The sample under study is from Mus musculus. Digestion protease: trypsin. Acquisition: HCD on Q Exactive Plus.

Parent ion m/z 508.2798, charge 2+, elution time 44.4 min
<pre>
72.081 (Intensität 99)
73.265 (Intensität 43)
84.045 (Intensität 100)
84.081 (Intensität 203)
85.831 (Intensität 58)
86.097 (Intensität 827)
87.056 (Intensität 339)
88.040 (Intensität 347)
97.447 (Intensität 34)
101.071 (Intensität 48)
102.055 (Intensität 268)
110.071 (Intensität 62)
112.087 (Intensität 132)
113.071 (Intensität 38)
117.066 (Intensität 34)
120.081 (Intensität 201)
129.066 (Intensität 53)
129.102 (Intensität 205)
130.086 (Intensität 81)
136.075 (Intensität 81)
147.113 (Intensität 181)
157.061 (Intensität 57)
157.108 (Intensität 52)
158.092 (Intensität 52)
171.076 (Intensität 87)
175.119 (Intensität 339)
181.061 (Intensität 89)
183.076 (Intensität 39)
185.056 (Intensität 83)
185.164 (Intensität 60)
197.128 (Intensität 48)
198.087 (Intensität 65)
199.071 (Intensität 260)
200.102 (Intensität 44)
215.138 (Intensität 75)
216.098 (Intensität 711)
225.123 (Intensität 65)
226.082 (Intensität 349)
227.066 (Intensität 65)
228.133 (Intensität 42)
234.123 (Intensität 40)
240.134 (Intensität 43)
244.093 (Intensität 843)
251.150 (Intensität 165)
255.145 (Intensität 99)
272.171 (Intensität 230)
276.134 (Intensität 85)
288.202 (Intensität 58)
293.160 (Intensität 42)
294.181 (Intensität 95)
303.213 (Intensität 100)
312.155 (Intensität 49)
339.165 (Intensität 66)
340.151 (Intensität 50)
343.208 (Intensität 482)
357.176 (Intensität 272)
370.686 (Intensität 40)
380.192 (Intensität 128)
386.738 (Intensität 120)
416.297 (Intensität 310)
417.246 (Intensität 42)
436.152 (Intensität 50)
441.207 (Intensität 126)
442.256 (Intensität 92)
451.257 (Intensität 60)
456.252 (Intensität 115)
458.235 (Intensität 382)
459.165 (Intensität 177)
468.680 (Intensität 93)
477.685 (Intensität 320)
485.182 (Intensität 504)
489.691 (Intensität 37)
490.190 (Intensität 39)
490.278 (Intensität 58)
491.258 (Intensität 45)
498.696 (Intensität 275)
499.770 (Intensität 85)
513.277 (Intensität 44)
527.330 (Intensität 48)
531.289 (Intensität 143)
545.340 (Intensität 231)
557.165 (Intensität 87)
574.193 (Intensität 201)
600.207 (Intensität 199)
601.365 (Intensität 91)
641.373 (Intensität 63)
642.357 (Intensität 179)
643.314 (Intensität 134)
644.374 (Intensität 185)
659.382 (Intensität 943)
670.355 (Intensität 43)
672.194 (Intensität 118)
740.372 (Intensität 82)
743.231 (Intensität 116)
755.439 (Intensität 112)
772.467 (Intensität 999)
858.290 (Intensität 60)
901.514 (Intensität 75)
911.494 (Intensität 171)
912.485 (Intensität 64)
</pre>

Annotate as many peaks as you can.
147.11 = y1, 303.21 = y2, 416.30 = y3, 545.34 = y4, 659.38 = y5, 772.47 = y6, 386.74 = y6^2, 901.51 = y7, 451.26 = y7^2, 244.09 = b2, 357.18 = b3, 129.10 = y1-18, 130.09 = y1-17, 527.33 = y4-18, 641.37 = y5-18, 642.36 = y5-17, 755.44 = y6-17, 442.26 = y7-18^2, 226.08 = b2-18, 227.07 = b2-17, 339.17 = b3-18, 340.15 = b3-17, 87.06 = a1, 216.10 = a2, 499.77 = p-17^2, 228.13 = internal LN, 513.28 = internal NELR, 84.05 = E-18 immonium, 84.08 = K-17 immonium, 86.10 = L/I immonium, 102.06 = E immonium, 112.09 = R-17 immonium

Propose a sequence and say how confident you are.
#1 NELNELRK (confidence 99%)

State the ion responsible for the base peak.
What appears at m/z 772.467 is y6, namely the last 6 residues (LNELRK), charge 1+.

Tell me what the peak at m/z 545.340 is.
The peak at m/z 545.340 is y4: the last 4 residues (ELRK), charge 1+.

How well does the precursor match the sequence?
Theoretical m/z 508.2802; mass error -0.7 ppm.